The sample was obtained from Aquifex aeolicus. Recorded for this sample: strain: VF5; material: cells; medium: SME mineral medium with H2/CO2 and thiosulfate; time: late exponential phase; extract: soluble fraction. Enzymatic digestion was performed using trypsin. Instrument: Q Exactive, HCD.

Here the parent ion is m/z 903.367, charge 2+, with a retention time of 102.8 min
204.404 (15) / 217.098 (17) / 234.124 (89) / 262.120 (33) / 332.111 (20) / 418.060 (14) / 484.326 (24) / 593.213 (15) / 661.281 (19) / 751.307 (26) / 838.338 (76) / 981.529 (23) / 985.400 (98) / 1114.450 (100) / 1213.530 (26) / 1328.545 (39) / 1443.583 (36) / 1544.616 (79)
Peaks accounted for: 751.307 y6, 838.338 y7 +S, 985.400 y8 +F, 1114.450 y9 +E, 1213.530 y10 +V, 1328.545 y11 +D, 1443.583 y12 +D, 1544.616 y13 +T, 262.120 b2 +NF, 593.213 b5 +TDD, 234.124 a2, 332.111 int(TDD)
Peptide call: NFTDDVEFSC[Carbamidomethyl]EDATR
Match probability: 0.99
Other contenders: nothing close
Modifications: carbamidomethylation on C10
Elemental formula: C74H108N20O31S
Theoretical neutral mass: 1804.7210 Da
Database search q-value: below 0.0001
Source protein: 2-isopropylmalate synthase (leuA, O67862)
Residues: 131-145
Taxon: Aquifex aeolicus
Observed mass: 1804.719 Da